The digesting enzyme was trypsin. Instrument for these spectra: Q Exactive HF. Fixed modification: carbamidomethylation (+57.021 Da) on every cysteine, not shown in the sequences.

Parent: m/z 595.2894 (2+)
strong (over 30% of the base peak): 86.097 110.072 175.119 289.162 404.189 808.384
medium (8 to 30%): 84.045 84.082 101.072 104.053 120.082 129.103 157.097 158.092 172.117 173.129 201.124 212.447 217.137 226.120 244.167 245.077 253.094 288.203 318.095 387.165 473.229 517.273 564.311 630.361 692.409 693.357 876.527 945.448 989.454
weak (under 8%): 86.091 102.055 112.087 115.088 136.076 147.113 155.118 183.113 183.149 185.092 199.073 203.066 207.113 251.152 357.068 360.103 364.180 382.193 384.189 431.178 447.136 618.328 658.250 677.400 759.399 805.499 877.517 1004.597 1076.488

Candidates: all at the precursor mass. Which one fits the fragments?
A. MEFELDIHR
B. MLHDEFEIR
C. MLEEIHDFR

Choice B, MLHDEFEIR.

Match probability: 99%
Peak annotations: 175.119 -> y1 +R; 288.203 -> y2 +I; 564.311 -> y4 +FE; 693.357 -> y5 +E; 808.384 -> y6 +D; 945.448 -> y7 +H; 473.229 -> y7^2; 382.193 -> b3 +MLH; 387.165 -> b6^2 +DEF; 158.092 -> y1-NH3; 364.180 -> b3-H2O; 217.137 -> a2; 245.077 -> int. DE; 251.152 -> int. LH; 253.094 -> int. HD; 84.045 -> imm E-H2O; 86.097 -> imm L/I; 102.055 -> imm E; 104.053 -> imm M; 110.072 -> imm H; 112.087 -> imm R-NH3; 120.082 -> imm F